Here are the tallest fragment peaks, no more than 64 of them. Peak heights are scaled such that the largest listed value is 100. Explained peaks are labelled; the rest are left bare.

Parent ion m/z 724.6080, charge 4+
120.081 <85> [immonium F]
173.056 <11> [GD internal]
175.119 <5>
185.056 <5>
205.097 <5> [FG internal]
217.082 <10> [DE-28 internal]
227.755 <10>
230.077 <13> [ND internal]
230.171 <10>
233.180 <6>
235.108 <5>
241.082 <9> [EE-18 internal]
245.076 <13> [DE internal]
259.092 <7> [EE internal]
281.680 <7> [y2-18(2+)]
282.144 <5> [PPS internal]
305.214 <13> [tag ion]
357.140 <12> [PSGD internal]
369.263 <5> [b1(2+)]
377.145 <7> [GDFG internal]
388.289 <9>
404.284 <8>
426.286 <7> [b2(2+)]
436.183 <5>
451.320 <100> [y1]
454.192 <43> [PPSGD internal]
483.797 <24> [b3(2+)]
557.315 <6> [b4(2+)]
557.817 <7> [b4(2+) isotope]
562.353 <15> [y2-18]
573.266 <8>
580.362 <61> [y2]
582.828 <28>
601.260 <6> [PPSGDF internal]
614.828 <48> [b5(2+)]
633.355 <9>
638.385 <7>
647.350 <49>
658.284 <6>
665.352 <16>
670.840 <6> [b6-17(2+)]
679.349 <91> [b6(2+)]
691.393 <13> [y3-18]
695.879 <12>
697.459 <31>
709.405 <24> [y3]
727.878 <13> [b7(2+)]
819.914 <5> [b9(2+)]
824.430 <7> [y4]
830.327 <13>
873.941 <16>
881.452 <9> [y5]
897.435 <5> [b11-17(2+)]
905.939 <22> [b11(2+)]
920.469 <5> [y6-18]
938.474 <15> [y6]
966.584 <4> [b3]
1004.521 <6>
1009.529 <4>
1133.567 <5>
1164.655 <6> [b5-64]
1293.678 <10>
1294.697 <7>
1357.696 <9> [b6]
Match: [+304.2071]-K[+304.2071]NDM[+15.9949]DEPPSGDFGGDEEK[+304.2071] (confidence 0.99)
Modifications: a TMTpro tag on the N-terminus, a TMTpro tag on K1, oxidation on M4 and a TMTpro tag on K18 | Molecular formula: C104[13C]21H194N24[15N]6O45S | Monoisotopic mass: 2894.4062 Da | Error: -1.1 ppm | Explained intensity: 72% | Source protein: Chromodomain-helicase-DNA-binding protein 4 (CHD4, Q14839) | Species: Homo sapiens | Observed mass: 2894.403 Da | Residues the ladder does not order: P8-S9, G10-D11

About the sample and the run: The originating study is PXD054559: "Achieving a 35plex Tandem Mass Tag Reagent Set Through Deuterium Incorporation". The sample was sourced from Homo sapiens. Sample details: material: cells. The proteins were cleaved with trypsin. The fragmentation method was HCD.